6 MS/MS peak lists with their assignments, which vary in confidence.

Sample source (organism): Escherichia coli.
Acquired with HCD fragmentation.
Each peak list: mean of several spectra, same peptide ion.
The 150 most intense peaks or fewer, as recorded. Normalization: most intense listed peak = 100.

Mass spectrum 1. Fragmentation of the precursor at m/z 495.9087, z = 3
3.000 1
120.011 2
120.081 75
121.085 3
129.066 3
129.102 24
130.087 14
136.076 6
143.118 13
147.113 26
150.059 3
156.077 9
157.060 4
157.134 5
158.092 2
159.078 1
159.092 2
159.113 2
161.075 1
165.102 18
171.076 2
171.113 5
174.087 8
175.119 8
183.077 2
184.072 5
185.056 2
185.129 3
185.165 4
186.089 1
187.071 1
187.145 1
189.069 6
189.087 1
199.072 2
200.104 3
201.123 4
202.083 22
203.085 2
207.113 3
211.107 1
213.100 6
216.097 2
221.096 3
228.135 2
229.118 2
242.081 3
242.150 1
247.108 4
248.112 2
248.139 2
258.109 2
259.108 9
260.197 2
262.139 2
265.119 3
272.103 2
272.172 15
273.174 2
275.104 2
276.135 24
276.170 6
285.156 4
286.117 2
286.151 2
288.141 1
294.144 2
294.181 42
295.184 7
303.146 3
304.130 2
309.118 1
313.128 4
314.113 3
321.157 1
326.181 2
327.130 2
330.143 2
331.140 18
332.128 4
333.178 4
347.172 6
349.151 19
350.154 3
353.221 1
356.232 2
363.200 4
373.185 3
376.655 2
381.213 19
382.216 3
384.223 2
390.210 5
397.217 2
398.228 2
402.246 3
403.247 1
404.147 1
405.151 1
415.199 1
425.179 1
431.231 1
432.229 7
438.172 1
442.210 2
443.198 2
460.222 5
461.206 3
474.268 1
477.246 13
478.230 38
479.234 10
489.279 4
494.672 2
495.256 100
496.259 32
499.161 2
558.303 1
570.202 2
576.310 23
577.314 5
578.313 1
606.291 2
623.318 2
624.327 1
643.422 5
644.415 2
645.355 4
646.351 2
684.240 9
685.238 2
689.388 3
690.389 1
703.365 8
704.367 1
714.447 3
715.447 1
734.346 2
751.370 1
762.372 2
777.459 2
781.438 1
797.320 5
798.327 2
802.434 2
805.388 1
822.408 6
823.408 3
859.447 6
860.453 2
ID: MDHDANIISVSQR (confidence 0.90)
Annotated peaks:
m/z 175.119: y1
m/z 390.210: y3
m/z 489.279: y4
m/z 576.310: y5
m/z 689.388: y6
m/z 499.161: b4
m/z 570.202: b5
m/z 684.240: b6
m/z 797.320: b7
m/z 158.092: y1-NH3
m/z 286.151: y2-NH3
m/z 373.185: y3-NH3
m/z 558.303: y5-H2O
m/z 577.314: y5 iso1
m/z 578.313: y5 iso2
m/z 685.238: b6 iso1
m/z 690.389: y6 iso1
m/z 798.327: b7 iso1

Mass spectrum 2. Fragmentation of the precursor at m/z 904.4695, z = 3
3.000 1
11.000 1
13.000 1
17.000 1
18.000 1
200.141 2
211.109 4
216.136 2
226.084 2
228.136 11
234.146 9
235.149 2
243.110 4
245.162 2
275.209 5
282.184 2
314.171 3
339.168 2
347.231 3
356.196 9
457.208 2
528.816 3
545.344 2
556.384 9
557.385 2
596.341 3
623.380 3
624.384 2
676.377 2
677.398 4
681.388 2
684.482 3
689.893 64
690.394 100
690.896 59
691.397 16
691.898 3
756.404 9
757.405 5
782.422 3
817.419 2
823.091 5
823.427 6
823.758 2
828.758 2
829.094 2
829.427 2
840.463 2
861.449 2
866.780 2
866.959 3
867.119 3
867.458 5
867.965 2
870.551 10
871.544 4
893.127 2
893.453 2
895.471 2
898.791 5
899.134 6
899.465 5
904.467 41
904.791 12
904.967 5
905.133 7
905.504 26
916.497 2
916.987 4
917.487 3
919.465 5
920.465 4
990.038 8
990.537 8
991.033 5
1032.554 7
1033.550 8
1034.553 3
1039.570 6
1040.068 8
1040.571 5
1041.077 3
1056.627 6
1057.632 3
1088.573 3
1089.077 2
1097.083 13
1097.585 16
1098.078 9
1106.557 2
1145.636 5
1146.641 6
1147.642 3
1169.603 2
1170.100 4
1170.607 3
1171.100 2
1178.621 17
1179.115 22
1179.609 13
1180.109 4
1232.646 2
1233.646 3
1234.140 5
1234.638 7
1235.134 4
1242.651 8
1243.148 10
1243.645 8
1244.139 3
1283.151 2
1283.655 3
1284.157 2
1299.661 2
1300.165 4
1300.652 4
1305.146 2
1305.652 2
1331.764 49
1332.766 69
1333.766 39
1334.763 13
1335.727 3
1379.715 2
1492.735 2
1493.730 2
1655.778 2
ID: LNQYDVFVRNENYWGEKPAIKK (confidence 0.99)
Annotated peaks:
m/z 275.209: y2
m/z 556.384: y5
m/z 684.482: y6
m/z 870.551: y8
m/z 1056.627: y9
m/z 528.816: y9^2
m/z 866.959: y14^2
m/z 916.497: y15^2
m/z 990.038: y16^2
m/z 1039.570: y17^2
m/z 1097.083: y18^2
m/z 1178.621: y19^2
m/z 1242.651: y20^2
m/z 828.758: y20^3
m/z 1299.661: y21^2
m/z 866.780: y21^3
m/z 228.136: b2
m/z 356.196: b3
m/z 1492.735: b12
m/z 1655.778: b13
m/z 1283.151: b21^2
m/z 1088.573: y18-NH3^2
m/z 1169.603: y19-H2O^2
m/z 1170.100: y19-NH3^2
m/z 1233.646: y20-H2O^2
m/z 1234.140: y20-NH3^2
m/z 211.109: b2-NH3
m/z 339.168: b3-NH3
m/z 200.141: a2
m/z 898.791: precursor-NH3^3
m/z 904.467: precursor^3
m/z 282.184: int(PAI)
m/z 557.385: y5 iso1
m/z 829.094: y20^3 iso1
m/z 829.427: y20^3 iso2
m/z 867.119: y21^3 iso1
m/z 867.458: y21^3 iso2
m/z 871.544: y8 iso1
m/z 899.134: precursor-NH3^3 iso1
m/z 899.465: precursor-NH3^3 iso2
m/z 904.791: precursor^3 iso1
m/z 905.133: precursor^3 iso2
m/z 916.987: y15^2 iso1
m/z 917.487: y15^2 iso2
m/z 990.537: y16^2 iso1
m/z 991.033: y16^2 iso2
m/z 1040.068: y17^2 iso1
m/z 1040.571: y17^2 iso2
m/z 1041.077: y17^2 iso3
m/z 1057.632: y9 iso1
m/z 1089.077: y18-NH3^2 iso1
m/z 1097.585: y18^2 iso1
m/z 1098.078: y18^2 iso2
m/z 1170.607: y19-NH3^2 iso1
m/z 1171.100: y19-NH3^2 iso2
m/z 1179.115: y19^2 iso1
m/z 1179.609: y19^2 iso2
m/z 1180.109: y19^2 iso3
m/z 1234.638: y20-NH3^2 iso1
m/z 1235.134: y20-NH3^2 iso2
m/z 1243.148: y20^2 iso1
m/z 1243.645: y20^2 iso2
m/z 1244.139: y20^2 iso3
m/z 1283.655: b21^2 iso1
m/z 1284.157: b21^2 iso2
m/z 1300.165: y21^2 iso1
m/z 1300.652: y21^2 iso2
m/z 1493.730: b12 iso1

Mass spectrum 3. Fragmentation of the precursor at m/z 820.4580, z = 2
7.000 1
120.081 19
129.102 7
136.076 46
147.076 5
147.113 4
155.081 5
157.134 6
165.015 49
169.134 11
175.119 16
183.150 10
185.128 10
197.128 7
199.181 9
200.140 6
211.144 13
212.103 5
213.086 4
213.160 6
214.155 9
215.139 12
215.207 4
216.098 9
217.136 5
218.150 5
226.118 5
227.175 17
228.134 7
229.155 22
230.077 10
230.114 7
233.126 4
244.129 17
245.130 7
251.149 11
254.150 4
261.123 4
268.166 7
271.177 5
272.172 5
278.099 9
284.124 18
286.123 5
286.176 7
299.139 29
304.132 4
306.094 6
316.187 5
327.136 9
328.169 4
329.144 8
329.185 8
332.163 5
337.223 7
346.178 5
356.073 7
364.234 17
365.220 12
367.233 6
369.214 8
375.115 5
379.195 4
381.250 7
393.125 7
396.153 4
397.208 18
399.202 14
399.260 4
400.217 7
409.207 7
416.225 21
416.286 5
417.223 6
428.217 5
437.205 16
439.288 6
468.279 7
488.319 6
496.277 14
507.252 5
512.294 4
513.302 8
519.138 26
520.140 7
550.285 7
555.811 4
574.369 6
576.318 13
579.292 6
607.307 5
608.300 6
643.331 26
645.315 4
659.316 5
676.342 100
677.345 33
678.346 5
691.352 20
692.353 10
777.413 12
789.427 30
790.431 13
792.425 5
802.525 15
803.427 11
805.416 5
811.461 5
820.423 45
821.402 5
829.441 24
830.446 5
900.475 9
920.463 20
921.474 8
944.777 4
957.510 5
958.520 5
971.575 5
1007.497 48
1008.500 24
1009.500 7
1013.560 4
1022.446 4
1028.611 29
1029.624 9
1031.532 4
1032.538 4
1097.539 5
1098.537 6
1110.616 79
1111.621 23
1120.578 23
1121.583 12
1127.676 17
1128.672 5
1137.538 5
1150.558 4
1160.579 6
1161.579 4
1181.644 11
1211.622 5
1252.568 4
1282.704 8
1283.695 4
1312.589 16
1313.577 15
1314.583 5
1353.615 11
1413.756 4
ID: LLMTAPLAPEDTVIR (confidence 0.90)
Annotated peaks:
m/z 175.119: y1
m/z 488.319: y4
m/z 829.441: y7
m/z 900.475: y8
m/z 1013.560: y9
m/z 1110.616: y10
m/z 555.811: y10^2
m/z 1181.644: y11
m/z 1282.704: y12
m/z 1413.756: y13
m/z 227.175: b2
m/z 271.177: y2-NH3
m/z 512.294: b5-H2O
m/z 199.181: a2
m/z 830.446: y7 iso1
m/z 1111.621: y10 iso1
m/z 1283.695: y12 iso1

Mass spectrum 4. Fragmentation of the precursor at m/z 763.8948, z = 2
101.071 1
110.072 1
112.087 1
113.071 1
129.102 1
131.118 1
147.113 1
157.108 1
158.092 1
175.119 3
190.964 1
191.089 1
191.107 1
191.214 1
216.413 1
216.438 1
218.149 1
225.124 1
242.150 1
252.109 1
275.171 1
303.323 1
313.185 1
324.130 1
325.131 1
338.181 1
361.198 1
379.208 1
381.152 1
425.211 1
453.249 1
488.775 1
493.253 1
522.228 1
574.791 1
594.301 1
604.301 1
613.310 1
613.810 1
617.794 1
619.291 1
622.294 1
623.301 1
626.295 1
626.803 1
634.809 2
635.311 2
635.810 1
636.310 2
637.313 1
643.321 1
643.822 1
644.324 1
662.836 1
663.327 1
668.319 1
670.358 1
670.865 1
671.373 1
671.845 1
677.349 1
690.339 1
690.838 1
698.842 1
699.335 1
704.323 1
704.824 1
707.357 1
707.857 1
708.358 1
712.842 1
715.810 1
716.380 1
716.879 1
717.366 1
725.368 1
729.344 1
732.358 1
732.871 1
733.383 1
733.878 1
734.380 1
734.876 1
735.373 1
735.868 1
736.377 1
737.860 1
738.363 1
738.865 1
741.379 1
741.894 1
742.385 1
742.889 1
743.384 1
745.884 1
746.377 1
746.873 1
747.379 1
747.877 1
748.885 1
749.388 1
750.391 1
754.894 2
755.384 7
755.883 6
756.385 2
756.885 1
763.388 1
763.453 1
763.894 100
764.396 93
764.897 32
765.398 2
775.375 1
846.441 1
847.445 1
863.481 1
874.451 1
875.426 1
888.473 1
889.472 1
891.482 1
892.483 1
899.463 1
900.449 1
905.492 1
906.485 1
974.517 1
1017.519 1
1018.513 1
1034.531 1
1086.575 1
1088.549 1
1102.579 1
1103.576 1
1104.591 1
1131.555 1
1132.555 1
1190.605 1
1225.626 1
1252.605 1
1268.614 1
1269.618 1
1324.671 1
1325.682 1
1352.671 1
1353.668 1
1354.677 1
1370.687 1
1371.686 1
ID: LQHNELRPNSYR (confidence 0.99)
Annotated peaks:
m/z 175.119: y1
m/z 338.181: y2
m/z 425.211: y3
m/z 636.310: y5
m/z 905.492: y7
m/z 453.249: y7^2
m/z 1034.531: y8
m/z 574.791: y9^2
m/z 643.321: y10^2
m/z 707.357: y11^2
m/z 242.150: b2
m/z 379.208: b3
m/z 493.253: b4
m/z 622.294: b5
m/z 735.373: b6
m/z 891.482: b7
m/z 1102.579: b9
m/z 1352.671: b11
m/z 157.108: y1-H2O
m/z 158.092: y1-NH3
m/z 522.228: y4-NH3
m/z 619.291: y5-NH3
m/z 775.375: y6-NH3
m/z 888.473: y7-NH3
m/z 1017.519: y8-NH3
m/z 1131.555: y9-NH3
m/z 1268.614: y10-NH3
m/z 634.809: y10-NH3^2
m/z 698.842: y11-NH3^2
m/z 225.124: b2-NH3
m/z 361.198: b3-H2O
m/z 717.366: b6-H2O
m/z 874.451: b7-NH3
m/z 668.319: b11-NH3^2
m/z 594.301: a5
m/z 863.481: a7
m/z 1324.671: a11
m/z 754.894: precursor-H2O^2
m/z 755.384: precursor-NH3^2
m/z 763.894: precursor^2
m/z 252.109: int(HN)
m/z 381.152: int(HNE)
m/z 101.071: Q immonium
m/z 110.072: H immonium
m/z 112.087: R-NH3 immonium
m/z 623.301: b5 iso1
m/z 635.311: y10-NH3^2 iso1
m/z 635.810: y10-NH3^2 iso2
m/z 637.313: y5 iso1
m/z 643.822: y10^2 iso1
m/z 644.324: y10^2 iso2
m/z 699.335: y11-NH3^2 iso1
m/z 707.857: y11^2 iso1
m/z 708.358: y11^2 iso2
m/z 736.377: b6 iso1
m/z 755.883: precursor-NH3^2 iso1
m/z 756.385: precursor-NH3^2 iso2
m/z 756.885: precursor-NH3^2 iso3
m/z 764.396: precursor^2 iso1
m/z 764.897: precursor^2 iso2
m/z 765.398: precursor^2 iso3
m/z 889.472: y7-NH3 iso1
m/z 892.483: b7 iso1
m/z 906.485: y7 iso1
m/z 1018.513: y8-NH3 iso1
m/z 1132.555: y9-NH3 iso1
m/z 1269.618: y10-NH3 iso1
m/z 1325.682: a11 iso1
m/z 1353.668: b11 iso1
m/z 1354.677: b11 iso2

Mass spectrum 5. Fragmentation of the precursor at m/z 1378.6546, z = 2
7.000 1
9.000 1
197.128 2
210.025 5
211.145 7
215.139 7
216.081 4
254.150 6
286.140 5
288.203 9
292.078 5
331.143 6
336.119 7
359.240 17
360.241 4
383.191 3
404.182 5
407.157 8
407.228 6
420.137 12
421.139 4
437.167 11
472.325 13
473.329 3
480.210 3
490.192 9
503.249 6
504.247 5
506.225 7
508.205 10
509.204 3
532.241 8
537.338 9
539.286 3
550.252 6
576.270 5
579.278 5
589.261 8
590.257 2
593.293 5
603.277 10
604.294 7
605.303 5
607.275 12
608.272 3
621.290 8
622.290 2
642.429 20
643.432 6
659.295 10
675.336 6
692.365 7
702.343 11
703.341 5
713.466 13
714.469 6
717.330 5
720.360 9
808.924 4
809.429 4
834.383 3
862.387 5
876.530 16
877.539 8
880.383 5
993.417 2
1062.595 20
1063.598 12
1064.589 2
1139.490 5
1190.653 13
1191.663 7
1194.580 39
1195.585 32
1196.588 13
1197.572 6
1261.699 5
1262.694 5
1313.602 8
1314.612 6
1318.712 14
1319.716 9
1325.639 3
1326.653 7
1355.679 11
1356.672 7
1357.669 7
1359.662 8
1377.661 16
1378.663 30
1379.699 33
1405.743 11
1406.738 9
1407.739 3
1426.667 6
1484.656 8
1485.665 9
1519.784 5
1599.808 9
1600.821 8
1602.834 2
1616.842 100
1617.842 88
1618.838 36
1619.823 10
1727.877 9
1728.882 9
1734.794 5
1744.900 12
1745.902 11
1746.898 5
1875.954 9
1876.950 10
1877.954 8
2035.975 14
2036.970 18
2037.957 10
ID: LTGYDAVC(cam)MQ(deam)PNSGAQGEYAGLLAIR (confidence 0.55); LTGYDAVC(cam)MQPN(deam)SGAQGEYAGLLAIR (confidence 0.40)
The peaks do not settle the modification site.
Annotated peaks (top candidate):
m/z 288.203: y2
m/z 359.240: y3
m/z 472.325: y4
m/z 642.429: y6
m/z 713.466: y7
m/z 876.530: y8
m/z 1062.595: y10
m/z 1190.653: y11
m/z 1261.699: y12
m/z 1318.712: y13
m/z 1405.743: y14
m/z 1519.784: y15
m/z 1616.842: y16
m/z 808.924: y16^2
m/z 215.139: b2
m/z 550.252: b5
m/z 621.290: b6
m/z 720.360: b7
m/z 880.383: b8
m/z 1599.808: y16-NH3
m/z 1727.877: y17-H2O
m/z 1313.602: y25-NH3^2
m/z 197.128: b2-H2O
m/z 254.150: b3-H2O
m/z 532.241: b5-H2O
m/z 603.277: b6-H2O
m/z 702.343: b7-H2O
m/z 993.417: b9-H2O
m/z 593.293: a6
m/z 692.365: a7
m/z 1378.663: precursor^2
m/z 286.140: int(DAV)
m/z 292.078: int(C(cam)M)
m/z 331.143: int(AVC(cam))
m/z 336.119: int(GYD)
m/z 407.157: int(GYDA)
m/z 437.167: int(TGYD)
m/z 360.241: y3 iso1
m/z 473.329: y4 iso1
m/z 622.290: b6 iso1
m/z 643.432: y6 iso1
m/z 703.341: b7-H2O iso1
m/z 714.469: y7 iso1
m/z 809.429: y16^2 iso1
m/z 877.539: y8 iso1
m/z 1063.598: y10 iso1
m/z 1064.589: y10 iso2
m/z 1191.663: y11 iso1
m/z 1262.694: y12 iso1
m/z 1319.716: y13 iso1
m/z 1406.738: y14 iso1
m/z 1407.739: y14 iso2
m/z 1600.821: y16-NH3 iso1
m/z 1617.842: y16 iso1
m/z 1618.838: y16 iso2
m/z 1619.823: y16 iso3
m/z 1728.882: y17-H2O iso1

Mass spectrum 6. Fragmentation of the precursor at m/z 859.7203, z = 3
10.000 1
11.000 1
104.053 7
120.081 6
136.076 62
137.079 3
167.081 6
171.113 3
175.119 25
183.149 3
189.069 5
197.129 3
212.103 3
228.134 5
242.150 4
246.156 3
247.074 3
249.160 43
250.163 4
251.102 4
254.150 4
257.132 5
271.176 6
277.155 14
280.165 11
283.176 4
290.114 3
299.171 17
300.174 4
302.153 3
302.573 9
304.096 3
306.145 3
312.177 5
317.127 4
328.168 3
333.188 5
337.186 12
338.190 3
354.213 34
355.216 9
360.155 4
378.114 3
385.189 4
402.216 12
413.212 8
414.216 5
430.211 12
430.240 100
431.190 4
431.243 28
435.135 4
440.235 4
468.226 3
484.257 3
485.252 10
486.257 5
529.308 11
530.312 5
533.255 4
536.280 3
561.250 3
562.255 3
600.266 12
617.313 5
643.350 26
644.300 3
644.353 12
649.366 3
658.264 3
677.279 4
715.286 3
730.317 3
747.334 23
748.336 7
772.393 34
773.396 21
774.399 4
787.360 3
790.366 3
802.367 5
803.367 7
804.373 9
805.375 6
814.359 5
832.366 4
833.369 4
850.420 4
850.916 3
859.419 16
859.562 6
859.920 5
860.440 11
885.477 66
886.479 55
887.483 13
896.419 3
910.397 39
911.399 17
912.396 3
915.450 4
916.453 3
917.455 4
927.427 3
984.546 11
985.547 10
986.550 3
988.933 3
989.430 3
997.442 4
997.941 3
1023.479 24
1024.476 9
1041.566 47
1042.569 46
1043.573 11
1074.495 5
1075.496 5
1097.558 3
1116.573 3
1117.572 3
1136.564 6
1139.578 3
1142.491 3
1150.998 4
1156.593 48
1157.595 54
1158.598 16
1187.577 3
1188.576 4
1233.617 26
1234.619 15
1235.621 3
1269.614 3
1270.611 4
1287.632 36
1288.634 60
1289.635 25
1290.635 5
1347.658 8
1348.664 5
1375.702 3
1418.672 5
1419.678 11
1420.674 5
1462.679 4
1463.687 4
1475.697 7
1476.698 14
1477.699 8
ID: LYSGYSDSNQDNPLLYFC(cam)QHR (confidence 0.99)
Annotated peaks:
m/z 175.119: y1
m/z 312.177: y2
m/z 440.235: y3
m/z 600.266: y4
m/z 747.334: y5
m/z 910.397: y6
m/z 1023.479: y7
m/z 1136.564: y8
m/z 1233.617: y9
m/z 617.313: y9^2
m/z 1347.658: y10
m/z 1462.679: y11
m/z 896.419: y14^2
m/z 997.442: y16^2
m/z 1150.998: y19^2
m/z 277.155: b2
m/z 787.360: y12-NH3^2
m/z 988.933: y16-NH3^2
m/z 1142.491: y19-NH3^2
m/z 249.160: a2
m/z 120.081: F immonium
m/z 136.076: Y immonium
m/z 137.079: Y immonium iso1
m/z 250.163: a2 iso1
m/z 748.336: y5 iso1
m/z 911.399: y6 iso1
m/z 912.396: y6 iso2
m/z 989.430: y16-NH3^2 iso1
m/z 997.941: y16^2 iso1
m/z 1024.476: y7 iso1
m/z 1234.619: y9 iso1
m/z 1235.621: y9 iso2
m/z 1348.664: y10 iso1
m/z 1463.687: y11 iso1